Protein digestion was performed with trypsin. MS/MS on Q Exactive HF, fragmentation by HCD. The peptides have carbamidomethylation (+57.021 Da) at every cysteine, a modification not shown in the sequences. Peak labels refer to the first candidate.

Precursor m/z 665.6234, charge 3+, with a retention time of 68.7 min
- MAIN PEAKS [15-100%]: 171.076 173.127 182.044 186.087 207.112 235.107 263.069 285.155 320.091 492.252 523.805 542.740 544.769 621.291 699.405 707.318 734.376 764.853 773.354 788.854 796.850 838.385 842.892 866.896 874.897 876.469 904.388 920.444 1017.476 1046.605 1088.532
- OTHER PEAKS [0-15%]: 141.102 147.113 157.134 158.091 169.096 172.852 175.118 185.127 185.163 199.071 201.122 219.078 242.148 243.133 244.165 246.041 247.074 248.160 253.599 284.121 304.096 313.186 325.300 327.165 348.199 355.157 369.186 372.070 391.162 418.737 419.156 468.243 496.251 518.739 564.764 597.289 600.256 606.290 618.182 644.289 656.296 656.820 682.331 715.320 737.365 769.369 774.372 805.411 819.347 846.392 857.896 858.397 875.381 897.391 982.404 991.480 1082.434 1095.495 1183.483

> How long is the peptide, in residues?
Number of residues: 16.

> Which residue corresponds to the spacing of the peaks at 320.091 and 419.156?
The peaks are 99.065 apart, matching valine (V) with residue mass 99.068.

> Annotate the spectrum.
175.118 = y1 +R | 737.365 = y5 | 369.186 = y5^2+ | 542.740 = y8^2+ +MTD | 600.256 = y9^2+ +D | 707.318 = y11^2+ +TL | 788.854 = y12^2+ +Y | 838.385 = y13^2+ +V | 866.896 = y14^2+ +G | 263.069 = b2 +DM[+15.9949] | 320.091 = b3 +G | 419.156 = b4 +V | 158.091 = y1-NH3 | 857.896 = y14-H2O^2+ | 199.071 = b2-CH4SO | 355.157 = b4-CH4SO | 391.162 = a4 | 644.289 = prec-CH4SO^3+ | 858.397 = y14-H2O^2+ M+1

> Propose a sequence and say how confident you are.
DM[+15.9949]GVYTLDMTDENYRR
Confidence: almost certain

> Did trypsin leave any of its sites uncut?
1 missed, following R15.

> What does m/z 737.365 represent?
The peak at m/z 737.365 is the ion y5, which here means the last 5 residues (ENYRR), charge 1+.

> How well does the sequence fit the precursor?
Calculated m/z: 665.6243; error: -1.3 ppm.

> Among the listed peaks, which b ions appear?
b2, b3 and b4.